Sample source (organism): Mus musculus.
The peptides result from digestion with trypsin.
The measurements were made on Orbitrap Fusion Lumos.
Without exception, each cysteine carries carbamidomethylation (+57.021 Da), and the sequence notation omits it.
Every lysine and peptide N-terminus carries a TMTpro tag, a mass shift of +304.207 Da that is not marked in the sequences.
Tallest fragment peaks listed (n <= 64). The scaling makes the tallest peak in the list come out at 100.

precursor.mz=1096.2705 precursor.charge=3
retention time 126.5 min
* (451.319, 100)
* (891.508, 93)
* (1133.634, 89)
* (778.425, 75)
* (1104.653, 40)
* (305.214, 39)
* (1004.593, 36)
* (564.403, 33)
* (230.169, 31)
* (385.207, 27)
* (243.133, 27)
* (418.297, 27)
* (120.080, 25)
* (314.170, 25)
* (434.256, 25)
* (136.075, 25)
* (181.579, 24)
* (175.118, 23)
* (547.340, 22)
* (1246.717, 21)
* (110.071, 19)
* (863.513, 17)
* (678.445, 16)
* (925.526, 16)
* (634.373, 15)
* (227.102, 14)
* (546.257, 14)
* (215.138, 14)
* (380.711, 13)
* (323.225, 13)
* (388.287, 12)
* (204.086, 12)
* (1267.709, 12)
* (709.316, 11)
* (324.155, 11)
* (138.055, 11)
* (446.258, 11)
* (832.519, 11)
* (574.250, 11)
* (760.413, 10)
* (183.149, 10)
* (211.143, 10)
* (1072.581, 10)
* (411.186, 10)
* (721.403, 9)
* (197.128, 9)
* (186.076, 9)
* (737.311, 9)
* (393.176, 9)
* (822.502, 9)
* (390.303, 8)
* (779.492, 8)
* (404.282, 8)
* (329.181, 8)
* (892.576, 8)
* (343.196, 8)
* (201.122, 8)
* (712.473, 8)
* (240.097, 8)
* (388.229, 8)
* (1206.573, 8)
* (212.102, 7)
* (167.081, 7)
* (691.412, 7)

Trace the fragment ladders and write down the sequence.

The neutral mass of the precursor (m/z 1096.2705, 3+) is 3285.790 Da.

y-ion ladder, read starting at the C-terminus, from H2O plus a proton (19.018):
y1 451.319: +432.301 = K(+304.21)
y2 564.403: +113.084 = L/I
y3 678.445: +114.042 = N
y4 779.492: +101.047 = T
y5 892.576: +113.084 = L/I
y7 1104.653: +212.077 = tentatively D + P, order unknown
y8 1267.709: +163.056 = Y
The last y ion falls 2019.09 short of MH+, which corresponds to an unresolved gap

b series, N-terminal residue first, counted from a proton (1.007):
b1 434.256: +433.249 = E with the terminal +304.21
b2 547.340: +113.084 = L/I
b3 634.373: +87.033 = S
b4 721.403: +87.030 = S
b5 778.425: +57.022 = G
b6 891.508: +113.083 = L/I
b7 1004.593: +113.085 = L/I
b8 1133.634: +129.041 = E
b9 1246.717: +113.083 = L/I

b 1246.717 plus y 1267.709 differs from the neutral mass plus two protons by 773.38 = an unresolved gap

Partial sequence: ELSSGLLEL<773.38>Y<212.077>LTNLK. I and L are not distinguished.

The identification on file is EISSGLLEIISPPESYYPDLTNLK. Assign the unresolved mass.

773.38: ISPPESY, 773.360 by calculation
212.077: PD, 212.080 by calculation
Peptide mass: 3285.788 Da (calculated).

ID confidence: firm
Peak identities: 451.319 -> y(1) | 891.508 -> b(6) | 1133.634 -> b(8) | 778.425 -> b(5) | 1104.653 -> y(7) | 305.214 -> tag ion | 1004.593 -> b(7) | 564.403 -> y(2) | 243.133 -> int. LE | 434.256 -> b(1) | 136.075 -> immonium Y | 547.340 -> b(2) | 1246.717 -> b(9) | 863.513 -> a(6) | 678.445 -> y(3) | 634.373 -> b(3) | 227.102 -> int. PE | 215.138 -> int. LT | 1267.709 -> y(8) | 324.155 -> int. PPE | 574.250 -> int. PPESY | 760.413 -> b(5)-H2O | 411.186 -> int. SPPE | 721.403 -> b(4) | 197.128 -> int. LT-H2O | 737.311 -> int. PPESYY | 779.492 -> y(4) | 329.181 -> int. LTN | 892.576 -> y(5) | 201.122 -> int. IS